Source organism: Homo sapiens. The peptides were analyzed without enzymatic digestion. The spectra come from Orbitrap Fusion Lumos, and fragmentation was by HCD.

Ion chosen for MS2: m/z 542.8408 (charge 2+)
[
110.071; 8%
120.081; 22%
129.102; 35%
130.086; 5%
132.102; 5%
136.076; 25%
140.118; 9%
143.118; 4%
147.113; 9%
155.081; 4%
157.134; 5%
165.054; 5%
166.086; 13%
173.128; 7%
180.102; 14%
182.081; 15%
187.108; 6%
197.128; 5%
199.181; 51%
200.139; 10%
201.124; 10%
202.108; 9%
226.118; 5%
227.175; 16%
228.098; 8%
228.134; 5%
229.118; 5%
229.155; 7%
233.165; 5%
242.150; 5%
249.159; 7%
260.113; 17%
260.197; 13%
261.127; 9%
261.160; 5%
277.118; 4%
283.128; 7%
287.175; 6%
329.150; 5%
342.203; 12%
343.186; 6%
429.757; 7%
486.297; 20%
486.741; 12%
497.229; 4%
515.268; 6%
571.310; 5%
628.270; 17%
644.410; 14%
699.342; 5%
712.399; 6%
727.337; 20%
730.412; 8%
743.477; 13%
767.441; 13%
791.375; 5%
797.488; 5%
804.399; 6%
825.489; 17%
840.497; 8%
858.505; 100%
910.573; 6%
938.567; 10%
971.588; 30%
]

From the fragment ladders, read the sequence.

Taking the precursor at m/z 542.8408 with its charge of 2+, we get a neutral mass of 1083.667 Da.

y series | from C-terminus | start H2O + H+ (19.018):
y1 147.113: +128.095 = K
y2 260.197: +113.084 = L/I
y? 644.410: +384.213 = an unassigned stretch
y? 743.477: +99.067 = V
y? 858.505: +115.028 = D
y? 971.588: +113.083 = L/I
MH+ - last y ion: 113.09 = L/I

Start at 1.007 (a proton) and follow the b series from the N-terminus:
b2 227.175: +226.168 = perhaps L/I + L/I
b3 342.203: +115.028 = D
b? 825.489: +483.286 = an unassigned stretch
b? 938.567: +113.078 = L/I
Remainder from the last b ion to MH+ minus water: 128.10 = K

These singly charged ions give only part of the sequence: LLDV<384.213>LK. Each L may be isoleucine.

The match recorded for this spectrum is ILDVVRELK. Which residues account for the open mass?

The gap of 384.213 is VRE, calculated 384.212.
Its calculated mass is 1083.665 Da, and the precursor gives 1083.667.

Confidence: secure
Marked peaks: 147.113 y1+ +K; 260.197 y2+ +L; 644.410 y5+ +VRE; 743.477 y6+ +V; 858.505 y7+ +D; 429.757 y7++; 971.588 y8+ +L; 486.297 y8++; 227.175 b2+ +IL; 342.203 b3+ +D; 825.489 b7+; 938.567 b8+ +L; 129.102 y1-H2O+; 130.086 y1-NH3+; 840.497 y7-H2O+; 199.181 a2+; 797.488 a7+; 910.573 a8+; 201.124 internal LD-CO; 229.118 internal LD